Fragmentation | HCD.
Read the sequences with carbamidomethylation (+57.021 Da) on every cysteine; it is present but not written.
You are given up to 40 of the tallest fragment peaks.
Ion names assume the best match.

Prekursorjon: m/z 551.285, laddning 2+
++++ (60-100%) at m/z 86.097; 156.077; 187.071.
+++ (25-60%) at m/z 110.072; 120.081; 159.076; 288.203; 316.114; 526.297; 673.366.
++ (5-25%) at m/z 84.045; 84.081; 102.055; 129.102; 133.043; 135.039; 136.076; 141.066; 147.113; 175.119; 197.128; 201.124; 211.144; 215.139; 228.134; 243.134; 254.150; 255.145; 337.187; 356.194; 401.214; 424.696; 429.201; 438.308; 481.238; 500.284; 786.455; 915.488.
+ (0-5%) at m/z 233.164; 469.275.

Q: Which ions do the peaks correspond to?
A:
ion	m/z
y1 +H	156.077
y2 +V	255.145
y3 +T	356.194
y4 +L	469.275
y5 +G	526.297
y6 +F	673.366
y6++	337.187
y7 +L	786.455
y8 +E	915.488
b2 +GE	187.071
b3 +E	316.114
b4 +L	429.201
a2	159.076
int. LT-H2O	197.128
int. TV	201.124
int. LT	215.139
int. EL	243.134
imm(E-H2O)	84.045
imm(L/I)	86.097
imm(E)	102.055
imm(H)	110.072
imm(F)	120.081

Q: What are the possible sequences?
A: GEELFGLTVH (99%)

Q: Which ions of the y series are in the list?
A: y1, y2, y3, y4, y5, y6, y7 and y8.